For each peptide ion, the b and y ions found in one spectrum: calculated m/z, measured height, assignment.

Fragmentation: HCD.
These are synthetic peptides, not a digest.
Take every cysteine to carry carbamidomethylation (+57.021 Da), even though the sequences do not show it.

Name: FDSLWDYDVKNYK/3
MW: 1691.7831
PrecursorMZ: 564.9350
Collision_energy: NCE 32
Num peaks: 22
147.113 270 y1
263.103 999 b2
310.176 160 y2
326.195 180 y5(2+)
350.135 350 b3
383.708 50 y6(2+)
424.219 420 y3
463.219 30 b4
465.240 250 y7(2+)
522.753 200 y8(2+)
552.314 519 y4
615.793 919 y9(2+)
635.293 50 b10(2+)
649.298 40 b5
651.382 430 y5
672.335 200 y10(2+)
715.851 400 y11(2+)
766.409 470 y6
773.365 290 y12(2+)
929.473 659 y7
1044.500 999 y8
1230.579 549 y9

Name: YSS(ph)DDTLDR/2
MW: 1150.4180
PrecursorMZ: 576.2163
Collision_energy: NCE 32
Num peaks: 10
175.119 639 y1
251.103 390 b2
290.146 420 y2
403.230 440 y3
504.278 999 y4
619.305 849 y5
734.332 609 y6
749.203 40 b6
901.330 420 y7
988.362 200 y8

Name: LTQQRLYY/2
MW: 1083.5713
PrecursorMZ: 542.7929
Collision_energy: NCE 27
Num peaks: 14
182.081 999 y1
215.139 270 b2
345.145 240 y2
370.724 90 b6(2+)
435.727 110 y6(2+)
452.256 140 b7(2+)
486.251 120 y7(2+)
614.330 160 y4
627.357 150 b5
740.441 480 b6
742.388 430 y5
870.447 959 y6
903.505 370 b7
971.495 500 y7

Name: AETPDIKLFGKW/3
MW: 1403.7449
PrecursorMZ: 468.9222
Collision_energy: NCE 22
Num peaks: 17
201.087 320 b2
205.097 30 y1
302.135 100 b3
325.687 10 y5(2+)
333.192 10 y2
389.734 20 y6(2+)
390.214 20 y3
446.276 190 y7(2+)
503.790 30 y8(2+)
514.214 10 b5
537.282 30 y4
552.316 519 y9(2+)
602.840 999 y10(2+)
650.366 50 y5
667.361 120 y11(2+)
778.461 20 y6
891.545 10 y7

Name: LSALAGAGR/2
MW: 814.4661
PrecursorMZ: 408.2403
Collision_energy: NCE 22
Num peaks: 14
201.123 340 b2
232.140 30 y2
272.160 290 b3
272.664 40 y6(2+)
303.178 40 y3
308.182 70 y7(2+)
351.698 30 y8(2+)
360.199 689 y4
385.245 100 b4
431.236 999 y5
456.282 70 b5
544.320 360 y6
615.357 569 y7
702.389 310 y8

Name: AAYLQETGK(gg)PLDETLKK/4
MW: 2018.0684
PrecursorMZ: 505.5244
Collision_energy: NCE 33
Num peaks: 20
143.081 240 b2
147.113 210 y1
245.173 30 y4(2+)
275.208 130 y2
306.145 90 b3
388.292 70 y3
472.277 270 y8(2+)
489.340 70 y4
547.287 40 b5
593.346 70 y9(2+)
618.382 120 y5
621.856 80 y10(2+)
672.380 160 y11(2+)
733.409 210 y6
736.901 160 y12(2+)
800.931 150 y13(2+)
846.493 120 y7
857.473 90 y14(2+)
943.546 999 y8
1242.705 50 y10

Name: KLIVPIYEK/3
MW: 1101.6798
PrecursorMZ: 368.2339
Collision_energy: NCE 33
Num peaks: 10
147.113 669 y1
242.186 170 b2
276.155 340 y2
325.181 110 y5(2+)
355.270 599 b3
439.219 819 y3
454.339 999 b4
551.392 110 b5
552.303 280 y4
649.356 210 y5

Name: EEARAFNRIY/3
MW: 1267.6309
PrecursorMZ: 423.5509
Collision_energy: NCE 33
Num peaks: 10
182.081 210 y1
295.165 40 y2
451.266 170 y3
470.262 320 y7(2+)
487.744 20 b8(2+)
505.780 999 y8(2+)
565.309 979 y4
570.301 300 y9(2+)
712.378 190 y5
783.415 160 y6